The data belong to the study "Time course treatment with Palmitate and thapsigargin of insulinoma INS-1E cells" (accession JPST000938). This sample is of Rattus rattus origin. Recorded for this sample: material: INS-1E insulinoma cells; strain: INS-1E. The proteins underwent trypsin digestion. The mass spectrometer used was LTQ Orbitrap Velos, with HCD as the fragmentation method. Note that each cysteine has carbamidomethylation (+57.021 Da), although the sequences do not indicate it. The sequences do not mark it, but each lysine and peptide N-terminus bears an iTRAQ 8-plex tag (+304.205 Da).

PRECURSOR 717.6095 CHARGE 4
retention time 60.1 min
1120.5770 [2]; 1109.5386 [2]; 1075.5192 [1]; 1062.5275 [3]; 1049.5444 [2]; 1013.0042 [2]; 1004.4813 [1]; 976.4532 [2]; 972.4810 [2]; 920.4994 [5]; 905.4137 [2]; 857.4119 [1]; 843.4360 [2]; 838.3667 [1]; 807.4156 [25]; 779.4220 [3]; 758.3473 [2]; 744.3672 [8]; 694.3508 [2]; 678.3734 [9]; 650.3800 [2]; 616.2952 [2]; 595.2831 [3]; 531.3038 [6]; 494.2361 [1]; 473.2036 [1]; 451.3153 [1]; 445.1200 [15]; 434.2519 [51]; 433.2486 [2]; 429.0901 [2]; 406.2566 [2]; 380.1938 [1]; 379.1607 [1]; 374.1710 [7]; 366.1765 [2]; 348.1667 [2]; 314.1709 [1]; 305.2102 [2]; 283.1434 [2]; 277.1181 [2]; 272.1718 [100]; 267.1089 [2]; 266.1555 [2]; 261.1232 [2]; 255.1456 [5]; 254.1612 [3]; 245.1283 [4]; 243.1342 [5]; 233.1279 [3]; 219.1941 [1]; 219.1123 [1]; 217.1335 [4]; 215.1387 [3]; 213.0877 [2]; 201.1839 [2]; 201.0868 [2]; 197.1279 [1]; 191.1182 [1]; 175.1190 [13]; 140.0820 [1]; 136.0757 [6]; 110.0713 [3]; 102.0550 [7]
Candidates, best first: {"EPFELEAFYTNLHEVPYPDPR": "99%"}
Modified residues: only the fixed ones | Elemental formula: C127[13C]7H191N30[15N]O39 | Monoisotopic mass: 2866.4121 Da | Mass error: -1.1 ppm | Intensity explained: 88% | Bond coverage: 13 of 20 | Source protein: Heat shock 70 kDa protein 4L (Hspa4l, F7F2F3) | Residues: 617-637 | Observed mass: 2866.409 Da | Residues whose order the peaks leave open: F8-L12, P16-D19
Annotated peaks: 102.0550 is imm E, 110.0713 is imm H, 136.0757 is imm Y, 175.1190 is y1+, 191.1182 is internal-AF-CO, 197.1279 is internal-VP, 201.0868 is internal-EA, 213.0877 is internal-PD, 215.1387 is internal-EL-CO, 217.1335 is internal-PF-CO, 219.1123 is internal-AF, 233.1279 is internal-PY-CO, 243.1342 is internal-EL, 245.1283 is internal-PF, 254.1612 is y2-H2O+, 255.1456 is y2-NH3+, 261.1232 is internal-PY, 267.1089 is internal-HE, 272.1718 is y2+, 277.1181 is internal-FE, 305.2102 is intact tag, 314.1709 is internal-LEA, 348.1667 is internal-HEV-H2O, 366.1765 is internal-HEV, 374.1710 is internal-PFE, 379.1607 is internal-YTN, 380.1938 is internal-LHE, 406.2566 is a1+, 434.2519 is b1+, 473.2036 is internal-PYPD, 494.2361 is internal-NLHE, 531.3038 is b2+, 616.2952 is internal-PFELE, 650.3800 is a3+, 678.3734 is b3+, 744.3672 is y6+, 779.4220 is a4+, 807.4156 is b4+, 843.4360 is y7+, 920.4994 is b5+, 972.4810 is y8+, 1004.4813 is b14-NH3++, 1013.0042 is b14++, 1049.5444 is b6+, 1062.5275 is b15++, 1109.5386 is y9+, 1120.5770 is b7+